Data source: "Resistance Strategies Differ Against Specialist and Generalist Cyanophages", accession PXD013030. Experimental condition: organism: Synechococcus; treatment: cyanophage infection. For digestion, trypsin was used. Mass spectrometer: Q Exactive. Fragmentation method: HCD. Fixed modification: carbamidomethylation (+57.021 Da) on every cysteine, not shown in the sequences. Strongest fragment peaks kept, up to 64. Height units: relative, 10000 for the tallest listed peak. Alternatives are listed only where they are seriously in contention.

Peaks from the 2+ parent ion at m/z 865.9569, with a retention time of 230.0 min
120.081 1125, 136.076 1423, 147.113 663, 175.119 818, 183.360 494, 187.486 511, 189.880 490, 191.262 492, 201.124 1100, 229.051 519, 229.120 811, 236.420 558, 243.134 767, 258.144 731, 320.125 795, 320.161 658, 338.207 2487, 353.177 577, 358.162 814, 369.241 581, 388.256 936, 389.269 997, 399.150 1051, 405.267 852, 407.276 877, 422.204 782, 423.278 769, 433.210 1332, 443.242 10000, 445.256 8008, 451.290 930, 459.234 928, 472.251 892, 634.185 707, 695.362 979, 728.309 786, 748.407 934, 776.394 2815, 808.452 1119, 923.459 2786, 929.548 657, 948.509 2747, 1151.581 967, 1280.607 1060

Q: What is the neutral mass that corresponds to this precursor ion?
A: With 1.00728 as the proton mass, (m/z − 1.00728) × 2 = 1729.899 Da.

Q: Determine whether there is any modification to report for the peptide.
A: Yes. To be listed: cyclisation to pyroglutamate on the N-terminus.

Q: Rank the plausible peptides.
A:
1. (-17.03)-QILLEDLFSDWLQK | 99%

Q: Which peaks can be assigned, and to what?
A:
120.08 → imm. F
147.11 → y1
258.14 → y2-NH3
338.21 → b3
358.16 → LED internal
388.26 → y3
451.29 → b4
695.36 → b6
776.39 → y6
808.45 → b7
923.46 → y7
1151.58 → y9
1280.61 → y10

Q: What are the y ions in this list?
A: y1, y3, y6, y7, y9 and y10.

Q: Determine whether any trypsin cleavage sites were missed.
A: The peptide contains none.

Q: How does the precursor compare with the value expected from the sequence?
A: Compared with the calculated m/z (865.9536), the error amounts to +3.8 ppm.